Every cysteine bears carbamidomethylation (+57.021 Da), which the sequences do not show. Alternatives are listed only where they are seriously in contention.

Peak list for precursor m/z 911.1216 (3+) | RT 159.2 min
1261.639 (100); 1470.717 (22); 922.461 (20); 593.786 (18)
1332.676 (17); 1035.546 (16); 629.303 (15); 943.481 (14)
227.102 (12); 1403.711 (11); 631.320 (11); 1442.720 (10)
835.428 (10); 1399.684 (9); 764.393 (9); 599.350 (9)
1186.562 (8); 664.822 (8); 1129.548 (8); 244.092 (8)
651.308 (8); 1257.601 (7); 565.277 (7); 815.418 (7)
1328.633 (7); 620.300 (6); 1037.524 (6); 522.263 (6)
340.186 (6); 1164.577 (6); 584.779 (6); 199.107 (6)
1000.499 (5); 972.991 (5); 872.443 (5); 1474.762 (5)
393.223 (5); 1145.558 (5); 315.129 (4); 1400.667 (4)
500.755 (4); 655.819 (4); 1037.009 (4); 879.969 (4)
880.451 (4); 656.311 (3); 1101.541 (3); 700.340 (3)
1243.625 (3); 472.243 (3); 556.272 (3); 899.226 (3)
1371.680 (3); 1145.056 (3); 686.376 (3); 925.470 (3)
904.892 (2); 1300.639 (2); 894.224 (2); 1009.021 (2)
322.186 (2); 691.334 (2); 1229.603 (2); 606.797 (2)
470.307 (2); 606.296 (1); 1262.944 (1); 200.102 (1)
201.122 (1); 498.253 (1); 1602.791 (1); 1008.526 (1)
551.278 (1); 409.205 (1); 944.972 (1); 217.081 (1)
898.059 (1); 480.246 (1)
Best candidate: RLSLESEGAGEGAAAAPELSALEEAFR [99%]
Mods: none; Formula: C116H187N33O43; Precursor mass error: -1.1 ppm; Explained intensity: 89%; Bonds covered: 22 of 26; Measured neutral mass: 2730.343 Da
What each peak is:
322.186  y2
393.223  y3
522.263  y4
651.308  y5
764.393  y6
835.428  y7
922.461  y8
1035.546  y9
1164.577  y10
1261.639  y11
631.320  y11 2+
1332.676  y12
1403.711  y13
1474.762  y14
1602.791  y16
470.307  b4
599.350  b5
686.376  b6
815.418  b7
872.443  b8
943.481  b9
472.243  b9 2+
1000.499  b10
500.755  b10 2+
1129.548  b11
565.277  b11 2+
1186.562  b12
593.786  b12 2+
1257.601  b13
629.303  b13 2+
1328.633  b14
664.822  b14 2+
1399.684  b15
700.340  b15 2+
1470.717  b16
1243.625  y11-H2O
925.470  b9-H2O
556.272  b11-H2O 2+
584.779  b12-H2O 2+
620.300  b13-H2O 2+
655.819  b14-H2O 2+
656.311  b14-NH3 2+
691.334  b15-H2O 2+
1229.603  a13
1300.639  a14
1371.680  a15
1442.720  a16
199.107  PE-CO internal
200.102  GAA internal
201.122  LS internal
217.081  ES internal
227.102  PE internal
244.092  GEG internal
315.129  EGAG internal
340.186  PEL internal
498.253  PELSA internal

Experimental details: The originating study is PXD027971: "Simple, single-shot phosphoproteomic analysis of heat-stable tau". Species listed for the study: Macaca mulatta and Rattus norvegicus. Experimental condition: material: dorsolateral prefrontal cortex; time: 28.6 years of age; age group: aged; extract: heat-stable fraction, total lysate (unenriched). Digest: trypsin. The experiment used Q Exactive as its mass spectrometer.